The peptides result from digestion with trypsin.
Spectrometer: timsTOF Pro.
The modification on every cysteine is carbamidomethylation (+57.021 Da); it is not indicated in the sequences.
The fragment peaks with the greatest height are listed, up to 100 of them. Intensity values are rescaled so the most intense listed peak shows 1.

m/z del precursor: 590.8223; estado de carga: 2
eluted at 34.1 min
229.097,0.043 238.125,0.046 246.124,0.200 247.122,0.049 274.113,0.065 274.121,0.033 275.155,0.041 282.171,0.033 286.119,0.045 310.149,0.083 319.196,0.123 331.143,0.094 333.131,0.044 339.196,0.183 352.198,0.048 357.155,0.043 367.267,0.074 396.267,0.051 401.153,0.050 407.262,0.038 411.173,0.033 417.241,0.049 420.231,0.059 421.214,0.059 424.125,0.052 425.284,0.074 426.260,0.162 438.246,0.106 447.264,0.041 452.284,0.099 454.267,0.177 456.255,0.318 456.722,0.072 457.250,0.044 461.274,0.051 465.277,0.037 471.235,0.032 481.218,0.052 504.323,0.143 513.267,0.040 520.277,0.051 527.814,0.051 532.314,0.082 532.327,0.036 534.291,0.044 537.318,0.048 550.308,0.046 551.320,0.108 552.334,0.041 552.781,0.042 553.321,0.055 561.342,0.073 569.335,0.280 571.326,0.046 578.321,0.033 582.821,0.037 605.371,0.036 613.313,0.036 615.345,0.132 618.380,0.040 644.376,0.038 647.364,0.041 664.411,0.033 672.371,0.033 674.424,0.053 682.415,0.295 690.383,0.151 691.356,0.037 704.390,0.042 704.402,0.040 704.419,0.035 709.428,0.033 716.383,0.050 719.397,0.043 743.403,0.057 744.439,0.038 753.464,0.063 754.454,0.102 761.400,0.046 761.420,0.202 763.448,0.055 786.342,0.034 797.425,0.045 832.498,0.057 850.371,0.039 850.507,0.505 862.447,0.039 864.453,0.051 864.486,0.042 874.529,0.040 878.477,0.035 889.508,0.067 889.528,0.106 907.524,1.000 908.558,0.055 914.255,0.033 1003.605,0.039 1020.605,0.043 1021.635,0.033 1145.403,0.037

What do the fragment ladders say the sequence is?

Charge 2+ and m/z 590.8223 put the neutral mass of the precursor at 1179.630 Da.

With water plus a proton (19.018) as the starting point, the y ladder from the C-terminus reads:
y 319.196: +300.178 = an unresolved gap
y 456.255: +137.059 = H
y 569.335: +113.080 = L/I
y 682.415: +113.080 = L/I
y 753.464: +71.049 = A
y 850.507: +97.043 = P
y 907.524: +57.017 = G
y 1020.605: +113.081 = L/I
Whole peptide (MH+) minus the last y ion: 160.03 = C(+57.02)

Series: b; read from: N-terminus; start: a proton (1.007):
b2 274.121: +273.114 = a gap that could be C(+57.02) + L/I, or S + W
b3 331.143: +57.022 = G
b 862.447: +531.304 = an unresolved gap
Difference between MH+ less water and the last b ion: 300.18 = an unresolved gap

From these steps alone: CLGPALLH[gap 300.178]. Each L may be isoleucine.

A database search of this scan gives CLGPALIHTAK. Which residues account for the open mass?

TAK weighs 300.180, for the gap of 300.178.
Total: 1179.643 Da calculated, 1179.630 Da from the precursor.

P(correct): 99%
Assignments: [(246.124, "a2"), (274.121, "b2"), (310.149, "internal-HTA"), (319.196, "y3"), (331.143, "b3"), (417.241, "y8-NH3++"), (438.246, "y4-H2O"), (454.267, "y9++"), (456.255, "y4"), (465.277, "internal-LIHT"), (481.218, "b5-H2O"), (551.320, "y5-H2O"), (569.335, "y5"), (664.411, "y6-H2O"), (682.415, "y6"), (753.464, "y7"), (832.498, "y8-H2O"), (850.507, "y8"), (862.447, "b8"), (889.528, "y9-H2O"), (907.524, "y9"), (1003.605, "y10-NH3"), (1020.605, "y10")]